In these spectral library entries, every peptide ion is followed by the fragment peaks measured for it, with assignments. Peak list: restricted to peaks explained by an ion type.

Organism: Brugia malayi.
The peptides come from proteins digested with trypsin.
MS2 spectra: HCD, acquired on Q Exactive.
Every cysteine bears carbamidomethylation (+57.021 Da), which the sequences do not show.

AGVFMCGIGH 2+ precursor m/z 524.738
101.071	7	a2
104.053	9	imm. M
110.071	55	imm. H
120.080	100	imm. F
129.065	13	b2
133.042	11	imm. C(cam)
156.076	67	y1
195.087	18	y2-H2O
200.138	6	a3
213.097	69	y2
218.058	13	int CG
228.133	25	b3
251.120	17	int FM-CO
279.114	5	int FM
292.076	6	int MC
326.181	7	y3
331.141	8	int CGI
349.098	10	int MCG
383.202	17	y4
411.173	6	y7++
543.231	28	y5
674.270	32	y6
821.338	35	y7
Reliability: confident, 99%

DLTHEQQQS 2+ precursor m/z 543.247
101.071	37	imm. Q
106.050	16	y1
110.071	75	imm. H
201.123	100	a2
216.097	33	y2-H2O
217.081	24	y2-NH3
221.103	7	int TH-H2O
229.118	21	b2
234.108	10	y2
239.113	50	int TH
249.098	6	int HE-H2O
267.108	10	int HE
368.156	20	int THE
426.696	20	b7++
467.225	11	b4
490.725	9	b8++
496.213	6	int THEQ
534.238	6	p-H2O++
596.266	24	b5
707.295	7	b6-NH3
724.324	36	b6
852.380	24	b7
Reliability: confident, 99%